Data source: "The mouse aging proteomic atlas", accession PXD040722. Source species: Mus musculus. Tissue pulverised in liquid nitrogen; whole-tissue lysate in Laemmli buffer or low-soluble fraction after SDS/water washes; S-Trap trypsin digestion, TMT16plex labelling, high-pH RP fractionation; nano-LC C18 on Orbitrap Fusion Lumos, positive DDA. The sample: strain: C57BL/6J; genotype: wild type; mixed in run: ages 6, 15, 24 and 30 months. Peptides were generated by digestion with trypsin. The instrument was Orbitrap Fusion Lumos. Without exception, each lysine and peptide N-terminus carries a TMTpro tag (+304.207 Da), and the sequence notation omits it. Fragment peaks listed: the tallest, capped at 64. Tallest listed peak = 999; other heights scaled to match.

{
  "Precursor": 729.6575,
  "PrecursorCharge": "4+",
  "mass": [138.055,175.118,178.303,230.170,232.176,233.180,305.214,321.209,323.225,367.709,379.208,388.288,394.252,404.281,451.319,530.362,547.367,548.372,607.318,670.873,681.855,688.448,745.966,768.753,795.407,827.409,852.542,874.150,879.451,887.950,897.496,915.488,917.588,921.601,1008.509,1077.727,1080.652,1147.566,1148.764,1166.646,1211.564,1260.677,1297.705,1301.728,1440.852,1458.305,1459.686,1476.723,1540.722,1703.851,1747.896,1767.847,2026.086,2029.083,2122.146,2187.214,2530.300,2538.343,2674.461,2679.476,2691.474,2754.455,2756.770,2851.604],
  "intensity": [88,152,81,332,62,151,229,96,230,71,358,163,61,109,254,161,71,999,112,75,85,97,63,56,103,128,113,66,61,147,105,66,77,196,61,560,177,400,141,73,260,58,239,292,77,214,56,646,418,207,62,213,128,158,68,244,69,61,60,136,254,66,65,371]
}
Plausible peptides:
1. GRSESQM(+15.99)DITDINAPKPK | confident
PTMs: oxidation on M7
Calculated mass: 2914.6004 Da
Precursor error: +0.2 ppm
Matched intensity: 46%
Bonds covered: 9 of 17
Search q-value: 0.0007
Protein: Neprilysin (Mme, Q61391)
Species: Mus musculus
Measured neutral mass: 2914.601 Da
Labelled peaks:
| m/z | ion |
|---|---|
| 548.372 | y2 |
| 1476.723 | b11-CH4SO |
| 1077.727 | y4 |
| 1540.722 | b11 |
| 1147.566 | b8-CH4SO |
| 1211.564 | b8 |
| 451.319 | y1 |
| 305.214 | whole tag |
| 1458.305 | precursor²⁺ |
| 1767.847 | b13 |
| 1703.851 | b13-CH4SO |
| 530.362 | y2-H2O |
| 1148.764 | y5 |
| 827.409 | b12²⁺ |
| 688.448 | y7²⁺ |
| 367.709 | b4²⁺ |
| 745.966 | y8²⁺ |